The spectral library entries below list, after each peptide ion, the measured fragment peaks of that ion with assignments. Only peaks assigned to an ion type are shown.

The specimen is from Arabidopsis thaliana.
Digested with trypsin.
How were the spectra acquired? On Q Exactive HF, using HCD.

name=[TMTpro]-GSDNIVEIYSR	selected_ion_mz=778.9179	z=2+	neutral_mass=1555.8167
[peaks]
102.055  0.19 <Imm-E>, 112.087  0.20 <Imm-R-NH3>, 136.076  0.34 <Imm-Y>, 158.092  0.23 <y1-NH3>, 175.119  1.00 <y1>, 305.213  0.57 <tag ion>, 408.187  0.14 <y3-NH3>, 538.298  0.49 <y4>,
564.298  0.13 <b3>, 678.332  0.20 <b4>, 791.425  0.23 <b5>, 890.494  0.22 <b6>, 976.516  0.12 <y8-NH3>, 993.536  0.61 <y8>, 1019.547  0.26 <b7>, 1382.692  0.17 <b10>,
1383.699  0.22 <b10 isotope>
END
Certainty: 0.98

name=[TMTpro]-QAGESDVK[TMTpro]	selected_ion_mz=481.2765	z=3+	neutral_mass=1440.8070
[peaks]
101.071  0.02 <Imm-Q>, 102.055  0.17 <Imm-E>, 258.108  0.03 <int. AGE>, 305.214  0.19 <tag ion>, 405.279  0.06 <a1>, 433.273  0.44 <b1>, 451.320  1.00 <y1>, 476.315  0.03 <a2>,
487.284  0.02 <b2-NH3>, 504.310  0.20 <b2>, 543.326  0.04 <b3-H2O>, 544.303  0.03 <b3-NH3>, 550.389  0.19 <y2>, 561.332  0.27 <b3>, 662.379  0.05 <a4>, 665.415  0.06 <y3>,
690.374  0.12 <b4>, 752.448  0.04 <y4>, 892.432  0.14 <b6>
END
Certainty: 0.99